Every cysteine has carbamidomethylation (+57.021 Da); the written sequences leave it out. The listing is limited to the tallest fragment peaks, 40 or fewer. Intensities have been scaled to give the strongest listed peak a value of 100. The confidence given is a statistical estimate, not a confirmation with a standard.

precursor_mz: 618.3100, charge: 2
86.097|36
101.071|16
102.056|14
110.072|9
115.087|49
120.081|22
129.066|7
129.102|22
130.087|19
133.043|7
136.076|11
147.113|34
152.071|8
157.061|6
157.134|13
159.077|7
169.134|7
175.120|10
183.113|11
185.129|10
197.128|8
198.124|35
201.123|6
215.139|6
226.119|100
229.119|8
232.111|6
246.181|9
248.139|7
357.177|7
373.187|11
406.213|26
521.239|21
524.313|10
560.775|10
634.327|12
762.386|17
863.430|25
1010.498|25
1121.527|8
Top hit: PQFTGALDCVK
Estimated confidence: 0.99
Mods: only the fixed ones
Formula: C54H86N14O17S
Mass error: +3.1 ppm
Share of listed intensity explained: 76%
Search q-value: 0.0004
From protein: Protein dif-1 (dif-1, Q27257)
Protein positions: 44-54
Taxon: Caenorhabditis elegans
Precursor neutral mass: 1234.605 Da
Stretches of unproven order: P1-Q2, G5-A6
Peak assignments:
147.113 y1
246.181 y2
406.213 y3
521.239 y4
634.327 y5
762.386 y7
863.430 y8
1010.498 y9
226.119 b2
373.187 b3
129.102 y1-18
130.087 y1-17
1121.527 y10-17
560.775 y10-18(2+)
198.124 a2
129.066 internal-GA
157.134 internal-AL-28
159.077 internal-TG
185.129 internal-AL
201.123 internal-LD-28
229.119 internal-LD
357.177 internal-GALD
86.097 imm L/I
101.071 imm Q
120.081 imm F
133.043 imm C(cam)

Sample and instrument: Organisms in this study: Caenorhabditis elegans and Homo sapiens. The enzyme used for digestion was trypsin. Measured on Q Exactive HF (HCD).